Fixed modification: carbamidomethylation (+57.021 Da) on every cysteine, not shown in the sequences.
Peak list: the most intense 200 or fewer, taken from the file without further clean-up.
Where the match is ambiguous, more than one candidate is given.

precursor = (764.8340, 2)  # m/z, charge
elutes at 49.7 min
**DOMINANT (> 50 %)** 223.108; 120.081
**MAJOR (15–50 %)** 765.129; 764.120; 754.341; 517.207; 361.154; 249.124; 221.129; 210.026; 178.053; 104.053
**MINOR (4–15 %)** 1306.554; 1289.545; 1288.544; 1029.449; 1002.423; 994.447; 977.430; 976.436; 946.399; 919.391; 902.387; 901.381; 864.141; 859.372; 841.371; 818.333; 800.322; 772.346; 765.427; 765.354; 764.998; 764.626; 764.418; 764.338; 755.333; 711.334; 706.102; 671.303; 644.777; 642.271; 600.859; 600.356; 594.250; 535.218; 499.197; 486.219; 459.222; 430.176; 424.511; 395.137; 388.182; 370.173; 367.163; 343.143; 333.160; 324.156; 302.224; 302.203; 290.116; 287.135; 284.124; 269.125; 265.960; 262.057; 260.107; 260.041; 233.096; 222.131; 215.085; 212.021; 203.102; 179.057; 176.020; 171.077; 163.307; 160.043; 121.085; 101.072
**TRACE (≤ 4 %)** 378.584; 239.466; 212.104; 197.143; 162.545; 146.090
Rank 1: AGMTSSPDATTGQTFG
Conf.: fairly high
Calculated mass: 1527.6511 Da
Error: +1.5 ppm
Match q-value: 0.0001
Neutral mass: 1527.653 Da
Annotated peaks:
* 120.081 = immonium F
* 223.108 = y2
* 221.129 = int(TF-CO)
* 249.124 = int(TF)
* 104.053 = immonium M
* 361.154 = b4
* 517.207 = b6-H2O
* 287.135 = int(TGQ)
* 1288.544 = b14-H2O
* 260.107 = b3
* 994.447 = y10
* 324.156 = y3
* 388.182 = int(TTGQ)
* 121.085 = immonium F 13C
* 1289.545 = b14-H2O 13C
* 284.124 = int(PDA)
* 535.218 = b6
* 269.125 = int(TGQ-H2O)
* 901.381 = b10-H2O
* 976.436 = y10-H2O
* 1002.423 = b11-H2O
* 800.322 = b9-H2O
* 919.391 = b10
* 902.387 = b10-H2O 13C
* 333.160 = a4
* 430.176 = b5-H2O
* 818.333 = b9
* 1306.554 = b14
* 215.085 = int(MT-H2O)
* 711.334 = y7
* 343.143 = b4-H2O
* 486.219 = int(PDATT)
* 290.116 = int(GMT)
* 101.072 = a2
* 203.102 = int(TT)
* 233.096 = int(MT)
* 222.131 = int(TF-CO) 13C

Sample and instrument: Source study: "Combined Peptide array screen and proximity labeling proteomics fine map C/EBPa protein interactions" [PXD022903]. Source species: Homo sapiens. Experimental condition: strain: NB4; material: cells; extract: neutravidin pulldown of biotinylated proteins; method: BioID, label-free DDA, Q Exactive HF-X. The peptides come from proteins digested with trypsin. Fragmentation method: HCD.